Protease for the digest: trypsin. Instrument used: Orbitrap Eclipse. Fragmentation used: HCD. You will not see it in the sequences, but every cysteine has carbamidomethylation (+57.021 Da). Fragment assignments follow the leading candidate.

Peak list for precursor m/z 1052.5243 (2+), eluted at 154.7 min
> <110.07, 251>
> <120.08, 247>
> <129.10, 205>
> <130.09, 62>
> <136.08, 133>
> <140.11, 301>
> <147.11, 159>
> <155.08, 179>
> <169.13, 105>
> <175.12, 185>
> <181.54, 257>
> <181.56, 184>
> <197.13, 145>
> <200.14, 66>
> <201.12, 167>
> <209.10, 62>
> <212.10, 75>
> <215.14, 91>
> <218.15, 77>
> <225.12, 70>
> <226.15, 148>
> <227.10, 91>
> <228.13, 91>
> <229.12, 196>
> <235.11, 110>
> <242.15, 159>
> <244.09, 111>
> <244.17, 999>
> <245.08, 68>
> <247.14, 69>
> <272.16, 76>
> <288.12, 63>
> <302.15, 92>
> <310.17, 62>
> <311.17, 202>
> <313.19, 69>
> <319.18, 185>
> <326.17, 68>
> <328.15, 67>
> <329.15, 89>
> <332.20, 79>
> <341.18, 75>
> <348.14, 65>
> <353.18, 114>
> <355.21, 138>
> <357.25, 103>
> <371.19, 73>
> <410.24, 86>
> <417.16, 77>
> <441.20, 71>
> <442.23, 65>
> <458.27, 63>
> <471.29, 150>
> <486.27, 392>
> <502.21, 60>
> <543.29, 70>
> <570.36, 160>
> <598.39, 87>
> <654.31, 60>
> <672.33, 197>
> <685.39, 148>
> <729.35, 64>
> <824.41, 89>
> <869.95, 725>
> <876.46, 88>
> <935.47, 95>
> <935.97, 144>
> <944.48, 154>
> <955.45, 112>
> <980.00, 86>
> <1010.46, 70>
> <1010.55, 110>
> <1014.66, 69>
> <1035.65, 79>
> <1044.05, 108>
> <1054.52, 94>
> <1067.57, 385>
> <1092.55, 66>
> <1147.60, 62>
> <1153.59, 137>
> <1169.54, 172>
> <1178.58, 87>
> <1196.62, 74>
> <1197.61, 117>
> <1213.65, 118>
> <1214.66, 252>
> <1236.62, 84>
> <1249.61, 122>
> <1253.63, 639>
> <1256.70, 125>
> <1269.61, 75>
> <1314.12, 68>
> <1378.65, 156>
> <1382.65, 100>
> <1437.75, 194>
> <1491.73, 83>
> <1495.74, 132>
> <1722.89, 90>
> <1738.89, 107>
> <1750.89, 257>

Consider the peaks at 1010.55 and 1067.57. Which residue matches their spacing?
The observed gap, 57.02, agrees with the residue mass of glycine (G), 57.02.

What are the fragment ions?
y1+ at 147.11, y2+ at 244.17, y3+ at 357.25, y4+ at 471.29, y5+ at 570.36, y6+ at 685.39, y9+ at 1010.55, y10+ at 1067.57, y11+ at 1196.62, y12+ at 1253.63, y13+ at 1437.75, y16+ at 1738.89, y16++ at 869.95, y17++ at 935.47, b2+ at 235.11, y1-H2O+ at 129.10, y1-NH3+ at 130.09, y2-H2O+ at 226.15, y12-NH3+ at 1236.62, b3-H2O+ at 348.14, b5-H2O+ at 502.21, int. GEG at 244.09, int. PGF at 302.15, int. PEV at 326.17, int. DVN at 329.15, int. K[Propionyl]GE-H2O at 353.18, int. K[Propionyl]GE at 371.19, int. PEVD at 441.20, int. DVNL at 442.23, int. PGFK[Propionyl] at 486.27, int. PGFK[Propionyl]G at 543.29, int. PEVDVN at 654.31, int. PGFK[Propionyl]GE at 672.33, immonium F at 120.08, y17++ 13C at 935.97

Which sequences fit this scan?
FSMPGFK[Propionyl]GEGPEVDVNLPK
Est. probability: 90%
Alternative assignments: none in contention